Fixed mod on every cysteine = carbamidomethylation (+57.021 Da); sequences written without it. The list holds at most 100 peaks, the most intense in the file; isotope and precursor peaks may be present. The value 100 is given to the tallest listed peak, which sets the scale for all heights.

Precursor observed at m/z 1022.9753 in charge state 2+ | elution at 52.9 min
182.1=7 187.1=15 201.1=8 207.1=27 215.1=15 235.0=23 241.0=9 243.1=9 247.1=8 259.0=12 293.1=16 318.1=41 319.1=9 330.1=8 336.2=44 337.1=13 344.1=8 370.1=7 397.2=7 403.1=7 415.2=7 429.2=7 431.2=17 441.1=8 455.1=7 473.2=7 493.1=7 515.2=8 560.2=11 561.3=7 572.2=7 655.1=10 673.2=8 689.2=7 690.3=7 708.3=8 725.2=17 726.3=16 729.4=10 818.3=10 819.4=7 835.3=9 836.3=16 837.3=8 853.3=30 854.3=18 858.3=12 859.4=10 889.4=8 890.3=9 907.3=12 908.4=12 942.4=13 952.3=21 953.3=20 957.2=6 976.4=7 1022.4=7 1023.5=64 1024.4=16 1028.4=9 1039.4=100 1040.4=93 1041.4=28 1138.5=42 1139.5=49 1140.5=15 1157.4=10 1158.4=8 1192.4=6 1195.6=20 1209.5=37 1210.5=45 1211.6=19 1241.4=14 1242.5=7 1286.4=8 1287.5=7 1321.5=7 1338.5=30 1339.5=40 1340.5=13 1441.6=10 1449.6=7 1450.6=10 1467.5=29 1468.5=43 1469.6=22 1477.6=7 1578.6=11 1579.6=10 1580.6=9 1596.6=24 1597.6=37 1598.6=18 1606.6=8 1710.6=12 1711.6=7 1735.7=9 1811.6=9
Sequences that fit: {"AYTLEEEAVSVQREEEY": "very high, 99%"}
PTMs: none
Elemental formula: C88H133N21O35
Monoisotopic mass: 2043.9273 Da
Mass error: +4.3 ppm
Cleavages seen: 12 of 16
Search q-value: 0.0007
Protein match: Titin (TTN, Q8WZ42)
Location: 10656-10672
Protein's organism: Homo sapiens
Cleavage: one end was not made by the enzyme
Residues the ladder does not order: A1-Y2, R13-E16
Marked peaks: y1 = 182.1; a2 = 207.1; b2 = 235.0; y2-H2O = 293.1; b3-H2O = 318.1; b3 = 336.2; b4-H2O = 431.2; b5-H2O = 560.2; b6-H2O = 689.2; y5 = 725.2; b7-H2O = 818.3; y6-H2O = 835.3; b7 = 836.3; b7 iso1 = 837.3; y6 = 853.3; y6 iso1 = 854.3; b8-H2O = 889.4; b8 = 907.3; y7 = 952.3; y8 = 1039.4; y9 = 1138.5; y10 = 1209.5; y11-NH3 = 1321.5; y11 = 1338.5; y12-H2O = 1449.6; y12-NH3 = 1450.6; y12 = 1467.5; y13-H2O = 1578.6; y13 = 1596.6

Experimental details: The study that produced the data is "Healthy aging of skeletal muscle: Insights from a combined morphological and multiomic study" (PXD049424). Source species: Homo sapiens. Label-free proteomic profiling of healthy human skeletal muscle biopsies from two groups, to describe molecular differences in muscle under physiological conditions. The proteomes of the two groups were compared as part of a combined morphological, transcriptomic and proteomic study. Experimental condition: material: skeletal muscle biopsy; clinical group: healthy (no neuromuscular disorder); extract: whole tissue protein lysate, tryptic digest. Protease for the digest: trypsin. Fragmentation by HCD; spectra measured on Orbitrap Fusion Lumos. The fragment scans are low resolution (about ±0.5 m/z).